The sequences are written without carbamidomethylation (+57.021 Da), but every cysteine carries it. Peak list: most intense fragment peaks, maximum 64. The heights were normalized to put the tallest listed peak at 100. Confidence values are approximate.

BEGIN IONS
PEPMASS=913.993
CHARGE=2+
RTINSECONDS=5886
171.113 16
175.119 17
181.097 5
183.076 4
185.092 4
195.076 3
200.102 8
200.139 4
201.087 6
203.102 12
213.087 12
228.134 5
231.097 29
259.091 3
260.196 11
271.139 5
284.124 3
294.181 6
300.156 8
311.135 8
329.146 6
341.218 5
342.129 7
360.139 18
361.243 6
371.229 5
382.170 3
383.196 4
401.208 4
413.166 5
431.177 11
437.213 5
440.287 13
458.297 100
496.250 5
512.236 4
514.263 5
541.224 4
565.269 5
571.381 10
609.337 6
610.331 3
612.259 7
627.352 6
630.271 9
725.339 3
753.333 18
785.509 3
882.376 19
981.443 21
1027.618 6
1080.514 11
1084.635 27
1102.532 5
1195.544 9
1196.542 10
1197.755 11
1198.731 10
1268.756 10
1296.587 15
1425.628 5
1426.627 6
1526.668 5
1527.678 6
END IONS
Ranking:
#1 TEEAQALGGGQTLIPTLK (secure, 99%)
Chemical formula: C79H135N21O28
Share of listed intensity explained: 56%
Cleavages seen: 12 of 17
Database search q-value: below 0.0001
Organism: Ruegeria pomeroyi
Ions assigned:
mz,ion
260.196,y2
361.243,y3
458.297,y4
571.381,y5
785.509,y7
1027.618,y10
1084.635,y11
1268.756,y13
231.097,b2
360.139,b3
431.177,b4
630.271,b6
440.287,y4-18
213.087,b2-18
342.129,b3-18
413.166,b4-18
541.224,b5-18
612.259,b6-18
725.339,b7-18
203.102,a2
183.076,internal EA-18
200.102,internal AQ
201.087,internal EA
228.134,internal LGG
259.091,internal EE
271.139,internal AQA
311.135,internal EAQ-18
329.146,internal EAQ
Probably co-isolated: GLETETDVVEGMQFDR (2+, m/z 913.42): b2 171.113, y1 175.119, b3 300.156, y3 437.213, y4 565.269, y6 753.333, y7 882.376, y8 981.443, y9 1080.514, y10 1195.544, y11 1296.587, y12 1425.628, y13 1526.668

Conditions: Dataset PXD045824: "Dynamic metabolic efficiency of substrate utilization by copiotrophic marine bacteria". Species in the dataset: Alteromonas macleodii and Ruegeria pomeroyi DSS-3. Recorded for this sample: strain: DSS-3; material: cells; medium: acetate. Digestion was done with trypsin. Acquisition instrument: Orbitrap Fusion.